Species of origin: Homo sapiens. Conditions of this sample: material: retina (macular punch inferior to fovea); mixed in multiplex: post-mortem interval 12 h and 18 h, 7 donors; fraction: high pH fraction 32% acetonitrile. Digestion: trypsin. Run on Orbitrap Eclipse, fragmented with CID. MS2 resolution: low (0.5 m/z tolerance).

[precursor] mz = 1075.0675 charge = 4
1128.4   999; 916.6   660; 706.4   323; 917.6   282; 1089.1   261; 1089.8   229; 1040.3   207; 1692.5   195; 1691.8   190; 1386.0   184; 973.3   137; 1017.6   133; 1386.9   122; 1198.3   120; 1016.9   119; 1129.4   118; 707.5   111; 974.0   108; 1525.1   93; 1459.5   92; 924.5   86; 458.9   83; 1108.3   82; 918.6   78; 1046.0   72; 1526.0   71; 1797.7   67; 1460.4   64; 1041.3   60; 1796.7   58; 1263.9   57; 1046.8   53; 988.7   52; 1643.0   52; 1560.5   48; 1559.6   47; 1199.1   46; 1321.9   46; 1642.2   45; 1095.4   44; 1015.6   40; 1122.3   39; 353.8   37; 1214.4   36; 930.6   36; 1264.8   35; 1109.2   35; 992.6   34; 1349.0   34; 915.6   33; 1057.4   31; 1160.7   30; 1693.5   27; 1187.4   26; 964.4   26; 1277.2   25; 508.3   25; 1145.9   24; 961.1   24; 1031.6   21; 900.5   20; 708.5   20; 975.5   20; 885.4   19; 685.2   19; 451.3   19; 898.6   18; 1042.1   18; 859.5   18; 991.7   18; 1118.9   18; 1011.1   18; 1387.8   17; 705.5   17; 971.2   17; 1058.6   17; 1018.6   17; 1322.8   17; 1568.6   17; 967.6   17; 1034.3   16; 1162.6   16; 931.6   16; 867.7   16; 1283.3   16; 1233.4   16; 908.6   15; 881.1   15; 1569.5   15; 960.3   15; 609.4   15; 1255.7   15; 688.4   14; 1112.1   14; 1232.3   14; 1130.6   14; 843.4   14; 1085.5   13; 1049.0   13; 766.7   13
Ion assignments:
353.8 → y4++
458.9 → y6++
508.3 → y7++
706.4 → y4
707.5 → y4 M+1
916.6 → y6
917.6 → y6 M+1
930.6 → b6
931.6 → b6 M+1
1015.6 → y7
1108.3 → b17-H2O++
1214.4 → b19++
1263.9 → b20++
1386.0 → b22++
1459.5 → b23++
1525.1 → b24++
1691.8 → b27++
1796.7 → b29++
Interpretation: [TMTpro]-AQQVQAPVELYSDWLTVGHVDEFMSFVPIPGTK[TMTpro]
How sure: 90%
Chemical formula: C186[13C]14H304N42[15N]4O56S | Error: -0.4 ppm | Explained intensity: 34% | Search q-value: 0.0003 | From protein: Protein-arginine deiminase type-2 (PADI2, Q9Y2J8) | Protein positions: 453-485 | Residues whose order the peaks leave open: A1-A6, P7-H19, D21-E22, S25-F26, P28-I29, P30-K33